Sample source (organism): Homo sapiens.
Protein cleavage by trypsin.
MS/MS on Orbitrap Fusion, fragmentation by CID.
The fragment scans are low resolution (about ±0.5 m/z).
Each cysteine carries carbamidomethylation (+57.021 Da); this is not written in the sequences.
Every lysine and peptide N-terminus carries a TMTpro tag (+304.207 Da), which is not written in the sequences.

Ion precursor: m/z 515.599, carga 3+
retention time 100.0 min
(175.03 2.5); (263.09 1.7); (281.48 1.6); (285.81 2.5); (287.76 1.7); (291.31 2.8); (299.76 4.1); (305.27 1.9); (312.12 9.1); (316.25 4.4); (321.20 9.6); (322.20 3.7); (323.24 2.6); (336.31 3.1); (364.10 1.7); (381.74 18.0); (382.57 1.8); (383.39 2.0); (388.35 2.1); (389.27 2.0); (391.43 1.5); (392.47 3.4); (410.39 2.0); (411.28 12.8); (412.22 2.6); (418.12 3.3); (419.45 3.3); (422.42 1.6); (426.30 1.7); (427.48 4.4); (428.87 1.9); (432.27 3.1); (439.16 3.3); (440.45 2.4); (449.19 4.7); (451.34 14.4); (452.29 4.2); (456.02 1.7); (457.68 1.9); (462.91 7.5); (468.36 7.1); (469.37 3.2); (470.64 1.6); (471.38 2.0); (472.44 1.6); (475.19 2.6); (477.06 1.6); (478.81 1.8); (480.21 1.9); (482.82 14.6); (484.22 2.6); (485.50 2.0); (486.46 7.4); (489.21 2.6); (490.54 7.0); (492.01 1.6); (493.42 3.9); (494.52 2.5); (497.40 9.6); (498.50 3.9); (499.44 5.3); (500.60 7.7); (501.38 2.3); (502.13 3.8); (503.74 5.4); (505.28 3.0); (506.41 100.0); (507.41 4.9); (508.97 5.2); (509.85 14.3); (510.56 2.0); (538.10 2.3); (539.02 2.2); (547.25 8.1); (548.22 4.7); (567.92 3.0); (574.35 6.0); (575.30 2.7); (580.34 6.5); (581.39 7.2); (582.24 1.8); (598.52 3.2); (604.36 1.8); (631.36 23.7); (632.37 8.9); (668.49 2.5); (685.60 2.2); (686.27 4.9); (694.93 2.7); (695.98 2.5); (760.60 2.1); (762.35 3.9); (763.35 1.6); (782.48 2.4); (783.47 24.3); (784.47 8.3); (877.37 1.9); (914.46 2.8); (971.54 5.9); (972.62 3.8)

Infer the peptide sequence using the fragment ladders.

The precursor m/z of 515.599 at charge 3+ translates to a neutral mass of 1543.775 Da.

Stepping through the y ions from the C-terminus, beginning from water plus a proton (19.018):
y2 312.12: +293.10 = a gap, perhaps H + R
y3 411.28: +99.16 = V
y4 574.35: +163.07 = Y
y5 631.36: +57.01 = G
y6 762.35: +130.99 = M
End of the y ladder to MH+: 782.43 = a stretch that the mass alone does not identify

b-ion ladder, read starting at the N-terminus, from a single proton (1.007):
b1 468.36: +467.35 = Y with the terminal +304.21
b2 581.39: +113.03 = L/I
b3 668.49: +87.10 = S
b4 783.47: +114.98 = D
b5 914.46: +130.99 = M
b6 971.54: +57.08 = G

Reading, N- to C-terminus: YLSDMGYV[293.10] (unresolved stretches are given as masses). L = Leu or Ile.

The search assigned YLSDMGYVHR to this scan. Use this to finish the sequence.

- HR: calculated 293.160, observed 293.10
The whole peptide comes to 1543.778 Da, against 1543.775 measured.

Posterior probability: 0.99
Explained peaks: y(2) = 312.12, y(6)++ = 381.74, y(3) = 411.28, y(3) iso1 = 412.22, b(1) = 468.36, y(8)++ = 482.82, precursor-H2O+++ = 509.85, y(4) = 574.35, y(4) iso1 = 575.30, b(2) = 581.39, b(2) iso1 = 582.24, y(5) = 631.36, y(5) iso1 = 632.37, b(3) = 668.49, y(6) = 762.35, y(6) iso1 = 763.35, b(4) = 783.47, b(4) iso1 = 784.47, b(5) = 914.46, b(6) = 971.54, b(6) iso1 = 972.62